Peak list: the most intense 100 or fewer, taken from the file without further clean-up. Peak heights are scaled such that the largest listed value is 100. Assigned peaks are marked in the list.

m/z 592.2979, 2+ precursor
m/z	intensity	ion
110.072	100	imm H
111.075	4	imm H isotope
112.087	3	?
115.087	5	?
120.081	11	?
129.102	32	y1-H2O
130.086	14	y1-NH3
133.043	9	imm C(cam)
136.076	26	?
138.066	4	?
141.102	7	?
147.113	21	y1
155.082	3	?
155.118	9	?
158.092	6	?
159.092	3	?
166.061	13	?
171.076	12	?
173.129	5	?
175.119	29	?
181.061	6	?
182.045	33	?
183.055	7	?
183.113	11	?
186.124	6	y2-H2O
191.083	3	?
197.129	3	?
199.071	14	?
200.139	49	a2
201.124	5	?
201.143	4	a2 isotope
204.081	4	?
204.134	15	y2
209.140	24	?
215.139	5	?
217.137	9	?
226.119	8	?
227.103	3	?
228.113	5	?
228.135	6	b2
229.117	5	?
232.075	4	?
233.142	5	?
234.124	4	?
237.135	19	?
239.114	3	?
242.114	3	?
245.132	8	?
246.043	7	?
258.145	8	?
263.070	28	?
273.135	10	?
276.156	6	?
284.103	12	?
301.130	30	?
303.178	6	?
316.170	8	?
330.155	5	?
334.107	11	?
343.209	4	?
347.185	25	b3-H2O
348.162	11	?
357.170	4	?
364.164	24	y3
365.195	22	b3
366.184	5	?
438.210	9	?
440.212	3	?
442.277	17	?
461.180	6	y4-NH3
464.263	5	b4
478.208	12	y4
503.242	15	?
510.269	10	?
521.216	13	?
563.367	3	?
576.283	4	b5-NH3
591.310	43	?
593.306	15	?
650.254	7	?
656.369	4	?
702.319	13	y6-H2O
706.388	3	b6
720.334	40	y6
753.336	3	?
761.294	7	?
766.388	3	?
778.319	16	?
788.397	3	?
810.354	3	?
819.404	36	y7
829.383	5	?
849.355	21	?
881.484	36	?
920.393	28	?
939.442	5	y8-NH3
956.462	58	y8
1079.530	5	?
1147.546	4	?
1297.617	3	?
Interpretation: NIHVELNC[Carbamidomethyl]GK (confident)
Modifications: carbamidomethylation on C8
Precursor mass error: -0.2 ppm
Cleavages seen: 7 of 9
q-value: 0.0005

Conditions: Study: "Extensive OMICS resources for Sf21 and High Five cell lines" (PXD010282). Species in the dataset: Spodoptera frugiperda and Trichoplusia ni. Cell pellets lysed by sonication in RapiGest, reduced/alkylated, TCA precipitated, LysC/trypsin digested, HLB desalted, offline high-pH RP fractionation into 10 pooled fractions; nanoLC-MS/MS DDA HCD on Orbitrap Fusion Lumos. Conditions of this sample: strain: Sf21; material: cells; extract: tryptic peptides, high pH reversed-phase prefractionated; method: MaxQuant Andromeda peak list, HCD FTMS. Protease: trypsin. Note that fragments of known charge are reported as if singly charged.